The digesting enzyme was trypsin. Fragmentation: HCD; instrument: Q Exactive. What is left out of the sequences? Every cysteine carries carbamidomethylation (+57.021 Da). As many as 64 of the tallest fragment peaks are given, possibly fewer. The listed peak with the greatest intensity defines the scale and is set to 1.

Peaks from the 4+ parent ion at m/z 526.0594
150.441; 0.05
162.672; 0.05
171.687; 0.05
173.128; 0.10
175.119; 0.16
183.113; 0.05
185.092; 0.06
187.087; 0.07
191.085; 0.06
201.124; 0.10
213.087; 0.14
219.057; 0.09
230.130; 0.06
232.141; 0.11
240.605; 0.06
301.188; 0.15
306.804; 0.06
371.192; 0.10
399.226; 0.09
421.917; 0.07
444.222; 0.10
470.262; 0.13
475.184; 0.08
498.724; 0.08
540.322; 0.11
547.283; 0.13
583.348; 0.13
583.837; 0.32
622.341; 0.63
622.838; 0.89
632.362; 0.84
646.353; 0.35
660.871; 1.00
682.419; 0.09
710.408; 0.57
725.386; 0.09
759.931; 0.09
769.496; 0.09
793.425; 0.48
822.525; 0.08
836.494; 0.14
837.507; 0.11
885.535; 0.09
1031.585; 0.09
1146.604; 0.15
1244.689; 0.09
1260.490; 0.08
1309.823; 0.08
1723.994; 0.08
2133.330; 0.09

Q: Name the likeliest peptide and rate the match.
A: VLADALVVGPSSRPPPGLSLR
Assignment confidence: 99%

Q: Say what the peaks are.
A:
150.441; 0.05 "unassigned"
162.672; 0.05 "unassigned"
171.687; 0.05 "unassigned"
173.128; 0.10 "int LS-CO"
175.119; 0.16 "y1"
183.113; 0.05 "int LS-H2O"
185.092; 0.06 "int PS"
187.087; 0.07 "unassigned"
191.085; 0.06 "unassigned"
201.124; 0.10 "int LS"
213.087; 0.14 "unassigned"
219.057; 0.09 "unassigned"
230.130; 0.06 "unassigned"
232.141; 0.11 "unassigned"
240.605; 0.06 "unassigned"
301.188; 0.15 "unassigned"
306.804; 0.06 "unassigned"
371.192; 0.10 "int LADA"
399.226; 0.09 "b4"
421.917; 0.07 "y12+++"
444.222; 0.10 "unassigned"
470.262; 0.13 "b5"
475.184; 0.08 "unassigned"
498.724; 0.08 "unassigned"
540.322; 0.11 "y10++"
547.283; 0.13 "unassigned"
583.348; 0.13 "b6"
583.837; 0.32 "y11++"
622.341; 0.63 "unassigned"
622.838; 0.89 "unassigned"
632.362; 0.84 "y12++"
646.353; 0.35 "unassigned"
660.871; 1.00 "y13++"
682.419; 0.09 "b7"
710.408; 0.57 "y14++"
725.386; 0.09 "unassigned"
759.931; 0.09 "y15++"
769.496; 0.09 "unassigned"
793.425; 0.48 "unassigned"
822.525; 0.08 "unassigned"
836.494; 0.14 "y8"
837.507; 0.11 "unassigned"
885.535; 0.09 "unassigned"
1031.585; 0.09 "unassigned"
1146.604; 0.15 "unassigned"
1244.689; 0.09 "unassigned"
1260.490; 0.08 "unassigned"
1309.823; 0.08 "unassigned"
1723.994; 0.08 "unassigned"
2133.330; 0.09 "unassigned"

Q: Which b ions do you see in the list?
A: b4, b5, b6 and b7.